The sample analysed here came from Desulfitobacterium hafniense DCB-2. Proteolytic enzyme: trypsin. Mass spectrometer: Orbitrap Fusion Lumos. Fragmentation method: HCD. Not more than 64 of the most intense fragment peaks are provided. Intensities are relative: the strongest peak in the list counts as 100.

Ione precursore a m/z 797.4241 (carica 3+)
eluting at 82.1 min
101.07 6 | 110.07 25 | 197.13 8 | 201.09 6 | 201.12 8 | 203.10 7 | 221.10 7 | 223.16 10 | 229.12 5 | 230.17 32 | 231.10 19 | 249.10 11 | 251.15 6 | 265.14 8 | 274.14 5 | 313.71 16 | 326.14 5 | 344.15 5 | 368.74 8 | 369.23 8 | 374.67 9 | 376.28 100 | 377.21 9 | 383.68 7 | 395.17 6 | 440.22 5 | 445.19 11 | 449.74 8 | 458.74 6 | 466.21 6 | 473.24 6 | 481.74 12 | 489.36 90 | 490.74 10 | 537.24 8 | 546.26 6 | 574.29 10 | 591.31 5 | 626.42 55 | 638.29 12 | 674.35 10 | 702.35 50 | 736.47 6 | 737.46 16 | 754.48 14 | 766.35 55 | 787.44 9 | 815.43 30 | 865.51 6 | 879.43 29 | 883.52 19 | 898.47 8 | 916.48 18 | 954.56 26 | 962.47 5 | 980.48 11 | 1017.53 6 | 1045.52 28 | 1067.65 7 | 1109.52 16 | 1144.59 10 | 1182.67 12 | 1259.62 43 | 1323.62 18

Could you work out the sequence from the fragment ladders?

Precursor m/z = 797.4241, charge = 3+, neutral mass = 2389.250 Da.

y series (read from the C-terminus; start 19.018, water plus a proton):
y1 376.28: +357.26 = K(+229.16)
y2 489.36: +113.08 = L/I
y3 626.42: +137.06 = H
y4 754.48: +128.06 = Q
y5 883.52: +129.04 = E
y6 954.56: +71.04 = A
y7 1067.65: +113.09 = L/I
y8 1182.67: +115.02 = D
Difference between MH+ and the last y ion: 1207.59 = a gap of unknown composition

The b ions, taken from the N-terminus, build up from a proton (1.007):
b1 377.21: +376.20 = M(+15.99) with the terminal +229.16
b2 537.24: +160.03 = C(+57.02)
b3 638.29: +101.05 = T
b4 766.35: +128.06 = Q
b5 879.43: +113.08 = L/I
b6 980.48: +101.05 = T
b7 1109.52: +129.04 = E
b9 1323.62: +214.10 = perhaps D + V (order unknown)

From b 1109.52, y 1182.67 and the neutral mass: 99.08 = V

The spectrum matches [TMT6plex]-M[Oxidation]C[Carbamidomethyl]TQITEVDIAEQHIK[TMT6plex], whose calculated mass is 2389.239 Da. The ladders do not distinguish L from I.

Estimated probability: 99%
Labelled peaks:
101.07 → immonium Q
110.07 → immonium H
201.09 → int(AE)
201.12 → int(EV-CO)
203.10 → int(TE-CO)
223.16 → int(HI-CO)
229.12 → int(EV)
230.17 → intact tag
231.10 → int(TE)
251.15 → int(HI)
313.71 → y3^2
326.14 → int(EVD-H2O)
344.15 → int(EVD)
369.23 → y4-NH3^2
376.28 → y1
377.21 → b1
395.17 → int(EQH)
445.19 → int(TEVD)
466.21 → int(AEQH)
473.24 → b2-CH4SO
489.36 → y2
537.24 → b2
574.29 → b3-CH4SO
626.42 → y3
638.29 → b3
702.35 → b4-CH4SO
736.47 → y4-H2O
737.46 → y4-NH3
754.48 → y4
766.35 → b4
815.43 → b5-CH4SO
865.51 → y5-H2O
879.43 → b5
883.52 → y5
916.48 → b6-CH4SO
954.56 → y6
962.47 → b6-H2O
980.48 → b6
1045.52 → b7-CH4SO
1067.65 → y7
1109.52 → b7
1144.59 → b8-CH4SO
1182.67 → y8
1259.62 → b9-CH4SO
1323.62 → b9